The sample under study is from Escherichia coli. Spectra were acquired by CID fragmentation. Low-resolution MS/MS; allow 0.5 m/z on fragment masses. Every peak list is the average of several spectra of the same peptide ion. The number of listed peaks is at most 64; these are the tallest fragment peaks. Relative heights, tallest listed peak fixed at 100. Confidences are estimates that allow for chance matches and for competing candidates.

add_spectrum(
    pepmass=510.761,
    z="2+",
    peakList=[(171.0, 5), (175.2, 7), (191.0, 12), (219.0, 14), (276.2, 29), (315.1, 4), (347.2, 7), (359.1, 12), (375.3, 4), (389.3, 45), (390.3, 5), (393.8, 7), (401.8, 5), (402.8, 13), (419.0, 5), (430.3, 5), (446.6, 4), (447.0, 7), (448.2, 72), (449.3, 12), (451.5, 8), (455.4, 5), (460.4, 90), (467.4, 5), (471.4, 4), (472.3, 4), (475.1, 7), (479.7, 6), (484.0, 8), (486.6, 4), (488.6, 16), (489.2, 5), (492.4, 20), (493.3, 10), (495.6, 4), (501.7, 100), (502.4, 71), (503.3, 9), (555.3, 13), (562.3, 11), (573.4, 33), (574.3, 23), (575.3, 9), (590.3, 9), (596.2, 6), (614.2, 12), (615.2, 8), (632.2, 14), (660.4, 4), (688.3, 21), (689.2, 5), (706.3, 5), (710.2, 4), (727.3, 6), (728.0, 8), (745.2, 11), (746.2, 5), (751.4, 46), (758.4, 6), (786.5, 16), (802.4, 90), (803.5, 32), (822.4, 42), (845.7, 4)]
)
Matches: {"SMNDALITR": "near certain"}
Modifications: none; Formula: C41H73N13O15S; Calculated monoisotopic mass: 1019.5070 Da; Matched intensity: 58%; Protein match: HTH-type transcriptional regulator MalT (malT, P06993); Order not shown by the fragments: S1-M2
Annotation: 175.2 = y1, 191.0 = a2, 219.0 = b2, 276.2 = y2, 315.1 = b3-H2O, 389.3 = y3, 390.3 = y3 iso1, 401.8 = y7^2, 448.2 = b4, 449.3 = b4 iso1, 501.7 = parent-H2O^2, 502.4 = y4, 503.3 = y4 iso1, 555.3 = y5-H2O, 573.4 = y5, 614.2 = b6-H2O, 632.2 = b6, 688.3 = y6, 689.2 = y6 iso1, 727.3 = b7-H2O, 745.2 = b7, 746.2 = b7 iso1, 802.4 = y7, 803.5 = y7 iso1